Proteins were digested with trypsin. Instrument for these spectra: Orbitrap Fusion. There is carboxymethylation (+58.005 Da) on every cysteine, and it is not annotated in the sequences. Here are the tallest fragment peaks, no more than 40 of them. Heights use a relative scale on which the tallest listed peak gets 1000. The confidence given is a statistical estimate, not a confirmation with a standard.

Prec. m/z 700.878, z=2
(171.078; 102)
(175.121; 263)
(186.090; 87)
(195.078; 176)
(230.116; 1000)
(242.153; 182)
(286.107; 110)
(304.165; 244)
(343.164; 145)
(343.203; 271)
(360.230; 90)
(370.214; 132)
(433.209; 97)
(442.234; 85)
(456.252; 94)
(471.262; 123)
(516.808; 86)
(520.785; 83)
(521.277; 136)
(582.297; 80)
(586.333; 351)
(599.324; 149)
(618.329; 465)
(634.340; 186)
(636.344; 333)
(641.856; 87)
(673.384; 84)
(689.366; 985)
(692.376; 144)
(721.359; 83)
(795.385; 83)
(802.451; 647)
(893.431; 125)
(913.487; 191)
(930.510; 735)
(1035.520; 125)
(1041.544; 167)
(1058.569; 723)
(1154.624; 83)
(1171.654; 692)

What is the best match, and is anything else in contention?
TQLQQIAGKEER - 99%

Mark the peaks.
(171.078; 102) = none
(175.121; 263) = y1
(186.090; 87) = none
(195.078; 176) = none
(230.116; 1000) = b2
(242.153; 182) = int. QL
(286.107; 110) = none
(304.165; 244) = y2
(343.164; 145) = none
(343.203; 271) = b3
(360.230; 90) = none
(370.214; 132) = int. QLQ
(433.209; 97) = y3
(442.234; 85) = none
(456.252; 94) = none
(471.262; 123) = b4
(516.808; 86) = none
(520.785; 83) = y9-H2O^2
(521.277; 136) = y9-NH3^2
(582.297; 80) = b5-NH3
(586.333; 351) = y10^2
(599.324; 149) = b5
(618.329; 465) = y5
(634.340; 186) = none
(636.344; 333) = none
(641.856; 87) = none
(673.384; 84) = none
(689.366; 985) = y6
(692.376; 144) = parent-NH3^2
(721.359; 83) = none
(795.385; 83) = none
(802.451; 647) = y7
(893.431; 125) = none
(913.487; 191) = y8-NH3
(930.510; 735) = y8
(1035.520; 125) = none
(1041.544; 167) = y9-NH3
(1058.569; 723) = y9
(1154.624; 83) = y10-NH3
(1171.654; 692) = y10

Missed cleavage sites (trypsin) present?
Missed after K9; count 1.